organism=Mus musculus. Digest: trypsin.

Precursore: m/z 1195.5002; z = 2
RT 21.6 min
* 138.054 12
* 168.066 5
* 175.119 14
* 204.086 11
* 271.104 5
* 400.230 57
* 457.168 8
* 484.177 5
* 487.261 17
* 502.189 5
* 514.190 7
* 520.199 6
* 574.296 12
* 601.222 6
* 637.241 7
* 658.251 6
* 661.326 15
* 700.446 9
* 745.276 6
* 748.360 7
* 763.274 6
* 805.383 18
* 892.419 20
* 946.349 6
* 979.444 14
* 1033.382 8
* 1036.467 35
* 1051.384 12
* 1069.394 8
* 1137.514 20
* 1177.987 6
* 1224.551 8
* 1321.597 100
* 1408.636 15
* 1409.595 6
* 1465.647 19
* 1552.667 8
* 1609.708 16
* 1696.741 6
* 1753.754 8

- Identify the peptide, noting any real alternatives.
  SSSSGSGSGSGSGSPSTGSSGSSSSPGAR
Match confidence: very high

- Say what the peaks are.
  175.119 (y1); 400.230 (y4); 487.261 (y5); 574.296 (y6); 661.326 (y7); 748.360 (y8); 805.383 (y9); 892.419 (y10); 979.444 (y11); 1036.467 (y12); 1137.514 (y13); 1224.551 (y14); 1321.597 (y15); 1408.636 (y16); 1465.647 (y17); 1552.667 (y18); 1609.708 (y19); 1696.741 (y20); 1753.754 (y21); 637.241 (b8); 1069.394 (b14); 1051.384 (b14-H2O)